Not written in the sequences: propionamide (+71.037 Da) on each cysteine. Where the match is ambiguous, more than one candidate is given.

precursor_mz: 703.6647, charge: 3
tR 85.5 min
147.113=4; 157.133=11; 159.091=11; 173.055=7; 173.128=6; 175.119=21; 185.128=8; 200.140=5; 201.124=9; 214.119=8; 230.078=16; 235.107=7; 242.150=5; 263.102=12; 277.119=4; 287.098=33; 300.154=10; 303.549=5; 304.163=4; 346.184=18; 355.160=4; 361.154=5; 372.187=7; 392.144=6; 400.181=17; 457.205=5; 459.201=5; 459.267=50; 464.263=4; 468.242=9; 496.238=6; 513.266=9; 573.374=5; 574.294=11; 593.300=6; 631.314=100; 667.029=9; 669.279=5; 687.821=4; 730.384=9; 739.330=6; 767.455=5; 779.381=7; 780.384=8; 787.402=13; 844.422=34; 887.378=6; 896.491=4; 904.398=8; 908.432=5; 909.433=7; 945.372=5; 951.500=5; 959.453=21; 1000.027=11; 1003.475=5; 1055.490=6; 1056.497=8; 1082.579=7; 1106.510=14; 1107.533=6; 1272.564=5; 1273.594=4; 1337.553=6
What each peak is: 175.119 [y(1) +R]; 346.184 [y(3) +GN]; 459.267 [y(4) +I]; 574.294 [y(5) +D]; 631.314 [y(6) +G]; 730.384 [y(7) +V]; 787.402 [y(8) +G]; 844.422 [y(9) +G]; 959.453 [y(10) +D]; 173.055 [b(2) +DG]; 287.098 [b(3) +N]; 400.181 [b(4) +L]; 513.266 [b(5) +I]; 904.398 [b(8) +EDF]; 1003.475 [b(9) +V]; 496.238 [b(5)-NH3]; 739.330 [b(7)-H2O]; 887.378 [b(8)-NH3]; 372.187 [a(4)]; 214.119 [internal GGV]; 230.078 [internal DGG]; 235.107 [internal DF-CO]; 263.102 [internal DF]; 392.144 [internal EDF]
Top candidate: DGNLIEDFVFDGGVGDIGNR
Confidence: near certain, 99%
Other candidates: none close
Mods: none
Monoisotopic mass: 2107.9811 Da
Intensity explained: 62%
Backbone bonds with an ion: 15 of 19
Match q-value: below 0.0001
From protein: L-2-hydroxyglutarate dehydrogenase, mitochondrial (L2HGDH, A7MBI3)
Organism: Bos taurus
Probably mixed in: QIVWNGPVGVFEWEAFAR (3+), giving 242.150 [b(2)]; 464.263 [y(4)]; 593.300 [y(5)]; 779.381 [y(6)]; 951.500 [b(9)]; 1055.490 [y(8)]

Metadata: In terms of species, the sample is from Bos taurus. Sample details: strain: German Holstein; material: kidney cortex and medulla; medium: total mixed ration, 15% crude protein. Proteolytic enzyme: trypsin. Instrument used: Q Exactive HF.